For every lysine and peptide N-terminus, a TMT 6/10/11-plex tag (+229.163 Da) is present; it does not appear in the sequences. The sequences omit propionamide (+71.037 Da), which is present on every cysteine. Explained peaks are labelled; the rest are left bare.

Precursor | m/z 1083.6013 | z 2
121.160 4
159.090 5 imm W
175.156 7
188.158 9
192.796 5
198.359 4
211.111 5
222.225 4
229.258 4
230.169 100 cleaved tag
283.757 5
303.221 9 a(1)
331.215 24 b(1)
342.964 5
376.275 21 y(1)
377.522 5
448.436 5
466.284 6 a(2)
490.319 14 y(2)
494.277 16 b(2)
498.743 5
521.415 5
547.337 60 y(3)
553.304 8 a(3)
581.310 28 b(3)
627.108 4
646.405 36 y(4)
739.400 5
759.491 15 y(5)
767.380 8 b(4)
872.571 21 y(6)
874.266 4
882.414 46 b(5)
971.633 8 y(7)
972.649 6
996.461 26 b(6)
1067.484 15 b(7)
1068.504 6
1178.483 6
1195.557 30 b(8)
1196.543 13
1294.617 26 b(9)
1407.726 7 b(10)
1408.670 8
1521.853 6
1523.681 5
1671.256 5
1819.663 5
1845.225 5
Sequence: TYSWDNAQVILVGNK [0.50]; alternatively TYSWDNAQVLLVGNK [0.50]
The I/L forms fit the peaks equally well.
Measured neutral mass: 2165.188 Da

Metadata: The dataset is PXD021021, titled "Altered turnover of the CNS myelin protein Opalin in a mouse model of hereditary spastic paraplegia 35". The sample under study is from Mus musculus. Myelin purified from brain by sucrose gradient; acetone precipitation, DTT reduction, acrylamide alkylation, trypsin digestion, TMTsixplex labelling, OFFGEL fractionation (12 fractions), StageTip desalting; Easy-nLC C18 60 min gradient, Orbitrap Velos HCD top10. Sample details: material: brain myelin; mixed conditions: wild type and FA2H knockout at 6, 13 and 17 months. Digestion was done with trypsin. The mass spectrometer was LTQ Orbitrap Velos. Fragments with a clear isotope pattern were recalculated as singly charged ions.